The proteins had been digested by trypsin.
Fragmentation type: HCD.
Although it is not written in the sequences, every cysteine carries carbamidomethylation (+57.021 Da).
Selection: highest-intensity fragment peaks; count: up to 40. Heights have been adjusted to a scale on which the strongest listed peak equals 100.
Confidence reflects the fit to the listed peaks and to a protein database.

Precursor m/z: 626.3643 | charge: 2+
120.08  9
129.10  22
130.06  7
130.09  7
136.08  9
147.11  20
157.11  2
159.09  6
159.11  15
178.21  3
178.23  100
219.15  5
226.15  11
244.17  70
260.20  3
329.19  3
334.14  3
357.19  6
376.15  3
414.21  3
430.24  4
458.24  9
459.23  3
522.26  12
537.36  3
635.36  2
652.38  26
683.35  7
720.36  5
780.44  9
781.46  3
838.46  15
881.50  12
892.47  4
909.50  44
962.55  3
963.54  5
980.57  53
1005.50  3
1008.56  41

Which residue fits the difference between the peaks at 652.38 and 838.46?
The two peaks differ by 186.08; this matches tryptophan (W), residue mass 186.08.

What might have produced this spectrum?
RPIAVDWAVPK
P(correct): 99%
Could also be: none in contention

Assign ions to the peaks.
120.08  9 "unassigned"
129.10  22 "y1-H2O"
130.06  7 "unassigned"
130.09  7 "y1-NH3"
136.08  9 "unassigned"
147.11  20 "y1"
157.11  2 "unassigned"
159.09  6 "imm. W"
159.11  15 "unassigned"
178.21  3 "unassigned"
178.23  100 "unassigned"
219.15  5 "unassigned"
226.15  11 "y2-H2O"
244.17  70 "y2"
260.20  3 "unassigned"
329.19  3 "unassigned"
334.14  3 "unassigned"
357.19  6 "unassigned"
376.15  3 "unassigned"
414.21  3 "unassigned"
430.24  4 "unassigned"
458.24  9 "unassigned"
459.23  3 "unassigned"
522.26  12 "unassigned"
537.36  3 "b5"
635.36  2 "b6-NH3"
652.38  26 "b6"
683.35  7 "unassigned"
720.36  5 "unassigned"
780.44  9 "unassigned"
781.46  3 "unassigned"
838.46  15 "b7"
881.50  12 "a8"
892.47  4 "b8-NH3"
909.50  44 "b8"
962.55  3 "unassigned"
963.54  5 "unassigned"
980.57  53 "y9-H2O"
1005.50  3 "unassigned"
1008.56  41 "b9"

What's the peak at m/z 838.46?
m/z 838.46: b7, the first 7 residues (RPIAVDW), charge 1+.

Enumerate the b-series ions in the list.
b5, b6, b7, b8 and b9.

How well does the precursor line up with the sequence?
The m/z should be 626.3640 in theory, so the error is +0.4 ppm.